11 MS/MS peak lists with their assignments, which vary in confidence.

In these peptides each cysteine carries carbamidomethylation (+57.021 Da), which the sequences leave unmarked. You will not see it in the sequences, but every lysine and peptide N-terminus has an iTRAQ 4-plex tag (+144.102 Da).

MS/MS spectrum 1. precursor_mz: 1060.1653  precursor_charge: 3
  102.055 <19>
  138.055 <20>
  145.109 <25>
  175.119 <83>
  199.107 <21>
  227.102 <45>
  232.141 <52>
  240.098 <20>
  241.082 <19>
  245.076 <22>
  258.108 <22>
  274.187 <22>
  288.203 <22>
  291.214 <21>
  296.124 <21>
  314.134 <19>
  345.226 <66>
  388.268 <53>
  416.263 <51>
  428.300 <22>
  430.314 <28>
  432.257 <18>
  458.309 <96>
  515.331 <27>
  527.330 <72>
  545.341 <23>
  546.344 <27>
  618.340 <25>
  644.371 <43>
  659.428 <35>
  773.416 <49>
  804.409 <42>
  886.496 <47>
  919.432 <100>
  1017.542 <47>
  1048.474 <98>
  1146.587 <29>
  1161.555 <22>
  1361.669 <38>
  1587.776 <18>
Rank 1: SILCGEDEIAEDNPESQEMLEEQLVR via the M+1 peak [95%]
Residues the ladder does not order: G5-E6, A10-N13, P14-E15, S16-Q17, Q23-L24
Fragment matches:
immonium E: 102.055
cleaved tag: 145.109
y1: 175.119
internal-PE-28: 199.107
internal-PE: 227.102
b1: 232.141
internal-QE-18: 240.098
internal-ED: 245.076
internal-QE: 258.108
y2: 274.187
internal-PES-18: 296.124
internal-PES: 314.134
b2: 345.226
a3: 430.314
b3: 458.309
y4: 515.331
b4: 618.340
y5: 644.371
y6: 773.416
b6: 804.409
y7: 886.496
b7: 919.432
y8: 1017.542
b8: 1048.474
y9: 1146.587
b9: 1161.555
y11: 1361.669
y13: 1587.776

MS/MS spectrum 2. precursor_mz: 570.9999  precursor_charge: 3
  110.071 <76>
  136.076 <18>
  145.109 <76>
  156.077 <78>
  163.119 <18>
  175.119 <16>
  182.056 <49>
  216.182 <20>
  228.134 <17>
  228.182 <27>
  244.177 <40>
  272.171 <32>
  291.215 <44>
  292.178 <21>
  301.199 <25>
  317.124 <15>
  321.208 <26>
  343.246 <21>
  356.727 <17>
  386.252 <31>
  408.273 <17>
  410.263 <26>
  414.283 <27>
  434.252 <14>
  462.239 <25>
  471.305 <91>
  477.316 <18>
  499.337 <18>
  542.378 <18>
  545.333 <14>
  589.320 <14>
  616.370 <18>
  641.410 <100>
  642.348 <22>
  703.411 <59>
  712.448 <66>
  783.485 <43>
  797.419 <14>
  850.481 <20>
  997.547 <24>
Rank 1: VVAGVAAALAH(ox)KYH [70%]; alternatively none of these [30%]
Fragment matches:
immonium H: 110.071
immonium Y: 136.076
cleaved tag: 145.109
y1: 156.077
a1: 216.182
internal-VAG: 228.134
b1: 244.177
b2: 343.246
b3: 414.283
b4: 471.305
internal-H(ox)KY: 589.320
b6: 641.410
b7: 712.448
b8: 783.485

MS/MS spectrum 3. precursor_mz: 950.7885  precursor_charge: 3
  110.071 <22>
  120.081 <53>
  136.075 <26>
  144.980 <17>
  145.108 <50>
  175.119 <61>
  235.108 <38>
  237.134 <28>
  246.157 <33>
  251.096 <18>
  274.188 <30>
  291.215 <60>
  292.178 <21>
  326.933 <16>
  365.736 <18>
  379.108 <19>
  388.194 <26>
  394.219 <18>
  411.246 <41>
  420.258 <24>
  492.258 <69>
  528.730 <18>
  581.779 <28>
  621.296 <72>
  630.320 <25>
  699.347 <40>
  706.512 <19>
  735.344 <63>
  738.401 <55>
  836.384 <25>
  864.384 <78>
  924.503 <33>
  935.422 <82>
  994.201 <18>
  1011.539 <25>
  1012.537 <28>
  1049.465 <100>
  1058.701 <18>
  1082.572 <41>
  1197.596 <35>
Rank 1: FAEENEANLVDFEDASSVNNVHVR via the M+1 peak [99%]
Residues the ladder does not order: A2-E3, L9-E13, S17-V18, N19-V21
Fragment matches:
immonium H: 110.071
immonium F: 120.081
cleaved tag: 145.108
y1: 175.119
internal-VH: 237.134
y2: 274.188
b1: 292.178
y3-17: 394.219
y3: 411.246
b3: 492.258
b4: 621.296
b5: 735.344
y6: 738.401
b6: 864.384
y8: 924.503
b7: 935.422
y9: 1011.539
y9+i: 1012.537
b8: 1049.465
y10: 1082.572
y11: 1197.596

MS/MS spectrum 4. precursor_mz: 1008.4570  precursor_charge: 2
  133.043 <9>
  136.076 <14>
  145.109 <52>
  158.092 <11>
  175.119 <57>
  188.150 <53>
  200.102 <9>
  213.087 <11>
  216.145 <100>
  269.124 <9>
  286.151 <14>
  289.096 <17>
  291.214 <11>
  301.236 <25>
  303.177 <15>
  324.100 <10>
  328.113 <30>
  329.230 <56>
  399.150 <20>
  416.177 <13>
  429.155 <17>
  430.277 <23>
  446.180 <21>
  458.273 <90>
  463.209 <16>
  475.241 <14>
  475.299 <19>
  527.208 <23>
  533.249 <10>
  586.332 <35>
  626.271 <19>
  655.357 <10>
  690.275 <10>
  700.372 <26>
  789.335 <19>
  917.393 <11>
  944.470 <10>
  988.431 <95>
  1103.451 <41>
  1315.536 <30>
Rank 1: ALEQNPDDAQYYCQR via the M+1 peak [99%]
Residues the ladder does not order: P6-D7
Fragment matches:
immonium C(cam): 133.043
immonium Y: 136.076
cleaved tag: 145.109
y1-17: 158.092
y1: 175.119
a1: 188.150
internal-AQ: 200.102
internal-PD: 213.087
b1: 216.145
y2-17: 286.151
internal-CQ: 289.096
a2: 301.236
y2: 303.177
internal-YC: 324.100
internal-PDD: 328.113
b2: 329.230
internal-PDDA: 399.150
a3: 430.277
y3-17: 446.180
b3: 458.273
y3: 463.209
internal-PDDAQ: 527.208
b4: 586.332
y4: 626.271
internal-PDDAQY: 690.275
b5: 700.372
y5: 789.335
y6: 917.393
y7: 988.431
y8: 1103.451
y10: 1315.536

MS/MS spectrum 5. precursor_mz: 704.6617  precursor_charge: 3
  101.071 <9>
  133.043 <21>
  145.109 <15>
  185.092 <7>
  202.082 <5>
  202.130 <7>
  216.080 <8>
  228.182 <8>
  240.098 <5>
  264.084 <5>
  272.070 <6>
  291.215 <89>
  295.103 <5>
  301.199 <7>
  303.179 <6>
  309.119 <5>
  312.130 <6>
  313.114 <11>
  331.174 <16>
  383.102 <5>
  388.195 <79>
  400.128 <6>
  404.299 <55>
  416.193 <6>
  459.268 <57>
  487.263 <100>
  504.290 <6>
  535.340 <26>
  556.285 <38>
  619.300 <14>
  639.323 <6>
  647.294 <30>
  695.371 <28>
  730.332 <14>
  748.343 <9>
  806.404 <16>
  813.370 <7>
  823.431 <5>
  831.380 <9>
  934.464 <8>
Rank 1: GEGVCTTQN(-nh3)SQQCMLK [40%]; alternatively GEGVCTTQ(-nh3)NSQQCMLK [20%]; alternatively GEGVCTTQNSQ(-nh3)QCMLK [15%]; alternatively none of these [25%]
The peaks do not settle the modification site.
Fragment matches for the first candidate:
immonium Q: 101.071
immonium C(cam): 133.043
cleaved tag: 145.109
b1: 202.130
y1: 291.215
internal-QN(-nh3)S-18: 295.103
a2: 303.179
internal-QN(-nh3)S: 313.114
b2: 331.174
b3: 388.195
y2: 404.299
a4: 459.268
b4: 487.263
y3: 535.340
a5: 619.300
b5: 647.294
y4: 695.371
b6-18: 730.332
b6: 748.343
y5-17: 806.404
y12^2: 813.370
y5: 823.431
b7-18: 831.380
y6-17: 934.464

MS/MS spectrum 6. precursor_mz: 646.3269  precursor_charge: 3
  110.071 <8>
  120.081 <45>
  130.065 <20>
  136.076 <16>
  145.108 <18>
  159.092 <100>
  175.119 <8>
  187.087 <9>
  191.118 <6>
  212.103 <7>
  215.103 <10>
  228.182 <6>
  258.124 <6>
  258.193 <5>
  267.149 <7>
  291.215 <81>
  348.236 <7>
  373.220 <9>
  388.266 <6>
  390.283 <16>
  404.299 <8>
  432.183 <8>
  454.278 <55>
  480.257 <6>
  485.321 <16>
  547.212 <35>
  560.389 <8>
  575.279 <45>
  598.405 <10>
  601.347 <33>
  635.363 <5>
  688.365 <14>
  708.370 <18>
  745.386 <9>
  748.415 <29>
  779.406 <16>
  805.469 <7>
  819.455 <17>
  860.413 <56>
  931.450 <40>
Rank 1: IDSDLGDAWAFFYK via the M+1 peak [99%]
Residues the ladder does not order: S3-D4
Fragment matches:
immonium F: 120.081
immonium Y: 136.076
cleaved tag: 145.108
immonium W: 159.092
internal-AW: 258.124
b1: 258.193
y1: 291.215
b2: 373.220
y2: 454.278
b4: 575.279
y3: 601.347
b5: 688.365
b6: 745.386
y4: 748.415
y5: 819.455
b7: 860.413
b8: 931.450

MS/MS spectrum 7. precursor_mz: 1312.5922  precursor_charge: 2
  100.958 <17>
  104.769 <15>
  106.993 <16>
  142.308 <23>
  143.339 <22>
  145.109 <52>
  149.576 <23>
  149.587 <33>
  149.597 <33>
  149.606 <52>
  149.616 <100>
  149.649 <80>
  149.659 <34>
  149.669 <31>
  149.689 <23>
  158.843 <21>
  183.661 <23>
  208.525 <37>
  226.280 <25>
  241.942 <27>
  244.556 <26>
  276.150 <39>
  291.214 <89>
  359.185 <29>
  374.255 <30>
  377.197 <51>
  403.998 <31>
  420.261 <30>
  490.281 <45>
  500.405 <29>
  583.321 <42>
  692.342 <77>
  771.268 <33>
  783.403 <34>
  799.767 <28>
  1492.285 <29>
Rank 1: MTLSDPSEMDELMSEEAYEK via the M+1 peak [90%]
Residues the ladder does not order: S4-D5, P6-E15, E16-A17
Fragment matches:
cleaved tag: 145.109
b1: 276.150
y1: 291.214
b2-18: 359.185
b2: 377.197
y2: 420.261
b3: 490.281
y3: 583.321
b5: 692.342
y5: 783.403

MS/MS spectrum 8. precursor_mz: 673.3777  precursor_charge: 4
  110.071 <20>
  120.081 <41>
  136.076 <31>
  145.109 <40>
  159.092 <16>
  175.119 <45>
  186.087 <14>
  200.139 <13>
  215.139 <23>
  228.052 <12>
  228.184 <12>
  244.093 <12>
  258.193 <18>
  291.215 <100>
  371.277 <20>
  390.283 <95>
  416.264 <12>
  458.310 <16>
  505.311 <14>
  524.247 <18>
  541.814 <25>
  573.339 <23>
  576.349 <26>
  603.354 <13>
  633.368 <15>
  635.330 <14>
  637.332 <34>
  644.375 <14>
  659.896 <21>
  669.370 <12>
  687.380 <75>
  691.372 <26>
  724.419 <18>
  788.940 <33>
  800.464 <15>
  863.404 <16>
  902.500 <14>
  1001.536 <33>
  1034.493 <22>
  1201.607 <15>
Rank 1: IISN(deam)NLSNIEELKEIDADVK [90%]; alternatively IISNN(deam)LSNIEELKEIDADVK [10%]
The peaks do not settle the modification site.
Residues the ladder does not order: K13-I15
Fragment matches for the first candidate:
cleaved tag: 145.109
b1: 258.193
y1: 291.215
b2: 371.277
y2: 390.283
b3: 458.310
y3: 505.311
b4: 573.339
y4: 576.349
y8^2: 603.354
internal-EELK: 644.375
y9^2: 659.896
b5-18: 669.370
b5: 687.380
y5: 691.372
y10^2: 724.419
y11^2: 788.940
b6: 800.464
y13^2: 902.500
b8: 1001.536

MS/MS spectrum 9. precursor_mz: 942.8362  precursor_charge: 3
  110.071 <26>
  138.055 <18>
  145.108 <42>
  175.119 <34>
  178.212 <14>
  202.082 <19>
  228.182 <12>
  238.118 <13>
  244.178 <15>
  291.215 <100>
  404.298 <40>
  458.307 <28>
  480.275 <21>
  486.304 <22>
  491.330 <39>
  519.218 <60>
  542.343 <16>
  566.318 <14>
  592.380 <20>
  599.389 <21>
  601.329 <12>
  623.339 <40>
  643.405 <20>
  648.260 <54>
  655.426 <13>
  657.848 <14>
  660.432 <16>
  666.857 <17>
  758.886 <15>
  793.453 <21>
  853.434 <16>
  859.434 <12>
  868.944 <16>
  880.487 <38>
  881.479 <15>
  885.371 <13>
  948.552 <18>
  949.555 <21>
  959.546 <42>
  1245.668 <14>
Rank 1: VLFRPSDATNSSNLDALSSNTSLK via the M+1 peak [98%]
Residues the ladder does not order: L2-R4, P5-D7, A8-T9, S12-L17, S19-N20
Fragment matches:
cleaved tag: 145.108
internal-NS: 202.082
b1: 244.178
y1: 291.215
y2: 404.298
b7^2: 480.275
y3: 491.330
b9^2: 566.318
y4: 592.380
b10^2: 623.339
b4-17: 643.405
b11-18^2: 657.848
b4: 660.432
b11^2: 666.857
b13-17^2: 758.886
y6: 793.453
y7: 880.487
b7: 959.546
b10: 1245.668

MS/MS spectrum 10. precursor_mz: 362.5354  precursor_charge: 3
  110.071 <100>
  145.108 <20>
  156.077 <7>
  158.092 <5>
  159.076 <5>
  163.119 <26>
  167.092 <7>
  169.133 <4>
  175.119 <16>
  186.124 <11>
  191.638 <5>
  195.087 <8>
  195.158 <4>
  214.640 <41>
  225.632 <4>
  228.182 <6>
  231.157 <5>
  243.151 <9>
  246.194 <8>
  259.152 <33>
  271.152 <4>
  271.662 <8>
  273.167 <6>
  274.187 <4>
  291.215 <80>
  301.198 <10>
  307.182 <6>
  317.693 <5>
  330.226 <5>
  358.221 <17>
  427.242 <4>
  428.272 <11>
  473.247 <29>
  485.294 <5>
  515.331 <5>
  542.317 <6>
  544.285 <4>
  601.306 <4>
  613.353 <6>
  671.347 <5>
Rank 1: NVN(deam)AGGHK [99%]
Residues the ladder does not order: none
Fragment matches:
immonium H: 110.071
cleaved tag: 145.108
internal-GH-28: 167.092
internal-GH: 195.087
y2^2: 214.640
a1: 231.157
y3^2: 243.151
b1: 259.152
y4^2: 271.662
y1-17: 274.187
y1: 291.215
y5^2: 307.182
a2: 330.226
b2: 358.221
y2: 428.272
b3: 473.247
y3: 485.294
y4: 542.317
b4: 544.285
b5: 601.306
y5: 613.353

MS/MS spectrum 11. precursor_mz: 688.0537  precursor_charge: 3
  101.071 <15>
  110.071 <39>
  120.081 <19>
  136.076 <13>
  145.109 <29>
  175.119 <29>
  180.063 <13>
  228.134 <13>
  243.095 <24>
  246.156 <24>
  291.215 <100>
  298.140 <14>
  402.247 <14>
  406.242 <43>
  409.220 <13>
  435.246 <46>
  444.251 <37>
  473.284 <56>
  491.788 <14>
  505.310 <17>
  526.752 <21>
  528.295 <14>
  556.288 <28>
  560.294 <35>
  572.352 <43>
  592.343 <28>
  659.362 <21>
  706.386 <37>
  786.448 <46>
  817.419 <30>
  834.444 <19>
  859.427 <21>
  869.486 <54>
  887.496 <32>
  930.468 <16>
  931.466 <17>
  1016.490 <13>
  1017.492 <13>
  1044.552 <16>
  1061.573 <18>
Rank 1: VTGAVDVTLGAVQNSVDK via the M+1 peak [99%]
Residues the ladder does not order: V1-G3, D6-V7, G10-V12
Fragment matches:
immonium Q: 101.071
cleaved tag: 145.109
internal-VQ: 228.134
y1: 291.215
b3: 402.247
y2: 406.242
b4: 473.284
y3: 505.310
b5: 572.352
y4: 592.343
y5: 706.386
b7: 786.448
y6-17: 817.419
y6: 834.444
b8-18: 869.486
b8: 887.496
y9-17: 1044.552
y9: 1061.573

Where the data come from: Material from Mus musculus was analysed. The sample: material: sperm; itraq mix: Cmtm4 knockout and wild type. Peptides were produced with trypsin as the protease. The spectra were recorded on Q Exactive.